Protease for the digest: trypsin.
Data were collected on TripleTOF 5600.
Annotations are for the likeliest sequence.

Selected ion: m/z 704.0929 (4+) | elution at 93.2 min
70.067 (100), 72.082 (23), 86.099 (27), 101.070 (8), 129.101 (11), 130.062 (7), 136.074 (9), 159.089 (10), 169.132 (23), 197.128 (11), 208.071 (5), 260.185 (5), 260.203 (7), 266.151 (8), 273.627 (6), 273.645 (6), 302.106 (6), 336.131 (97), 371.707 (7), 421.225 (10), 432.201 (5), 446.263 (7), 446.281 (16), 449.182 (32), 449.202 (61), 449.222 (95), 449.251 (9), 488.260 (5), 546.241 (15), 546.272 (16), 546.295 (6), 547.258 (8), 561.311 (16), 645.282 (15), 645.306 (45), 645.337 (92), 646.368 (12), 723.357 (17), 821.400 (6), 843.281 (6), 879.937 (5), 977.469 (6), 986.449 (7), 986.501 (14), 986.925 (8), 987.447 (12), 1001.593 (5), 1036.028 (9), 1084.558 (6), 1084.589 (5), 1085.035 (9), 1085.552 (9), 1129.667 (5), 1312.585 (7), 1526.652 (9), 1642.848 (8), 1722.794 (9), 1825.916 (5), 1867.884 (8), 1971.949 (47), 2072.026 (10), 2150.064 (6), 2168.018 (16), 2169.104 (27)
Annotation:
260.203 → y2 +LK
446.281 → y3 +W
561.311 → y4 +D
1001.593 → y8
1129.667 → y9 +K
821.400 → y13++
1971.949 → y16 +SQD
986.501 → y16++
1036.028 → y17++ +V
2168.018 → y18 +P
1084.558 → y18++
723.357 → y18+++
646.368 → b6
129.101 → y1-H2O
1867.884 → y15-NH3
977.469 → y16-H2O++
2150.064 → y18-H2O
70.067 → imm(P)
72.082 → imm(V)
86.099 → imm(L/I)
101.070 → imm(Q)
159.089 → imm(W)
Putative IDs:
1) AHQIPVPVSQDDMEHKDILVDWLK (confidence 90%)
Calculated monoisotopic mass: 2812.4218 Da
Mass error: -28.2 ppm
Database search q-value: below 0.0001
Observed mass: 2812.342 Da
Residues the ladder does not order: A1-V6, S9-D11, D12-H15, D17-V20, L23-K24